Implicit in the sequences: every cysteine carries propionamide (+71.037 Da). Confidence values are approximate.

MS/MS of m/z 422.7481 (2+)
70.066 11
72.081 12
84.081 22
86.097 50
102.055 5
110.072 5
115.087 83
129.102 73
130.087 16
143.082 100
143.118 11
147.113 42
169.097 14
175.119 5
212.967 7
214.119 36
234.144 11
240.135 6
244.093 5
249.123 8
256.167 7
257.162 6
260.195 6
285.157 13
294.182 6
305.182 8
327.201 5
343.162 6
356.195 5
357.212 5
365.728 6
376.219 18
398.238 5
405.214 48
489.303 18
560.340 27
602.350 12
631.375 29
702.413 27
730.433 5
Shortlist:
1. AAAAAIAASK | confident
Elemental formula: C36H65N11O12; Intensity explained: 76%; Bond coverage: 8 of 9; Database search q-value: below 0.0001; Protein match: Very-long-chain (3R)-3-hydroxyacyl-CoA dehydratase 2 (HACD2, Q2KIP8)
Peak assignments:
70.066 11 ?
72.081 12 ?
84.081 22 immonium K-17
86.097 50 immonium L/I
102.055 5 ?
110.072 5 ?
115.087 83 a2
129.102 73 y1-18
130.087 16 y1-17
143.082 100 b2
143.118 11 ?
147.113 42 y1
169.097 14 ?
175.119 5 ?
212.967 7 ?
214.119 36 b3
234.144 11 y2
240.135 6 ?
244.093 5 ?
249.123 8 ?
256.167 7 AAI internal
257.162 6 a4
260.195 6 ?
285.157 13 b4
294.182 6 ?
305.182 8 y3
327.201 5 AAAI internal
343.162 6 ?
356.195 5 b5
357.212 5 ?
365.728 6 ?
376.219 18 y4
398.238 5 ?
405.214 48 ?
489.303 18 y5
560.340 27 y6
602.350 12 ?
631.375 29 y7
702.413 27 y8
730.433 5 ?

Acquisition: Biological source: Bos taurus. Sample conditions: strain: German Holstein; material: kidney cortex and medulla; medium: total mixed ration, 15% crude protein. The enzyme used for digestion was trypsin. Data acquired on Q Exactive HF.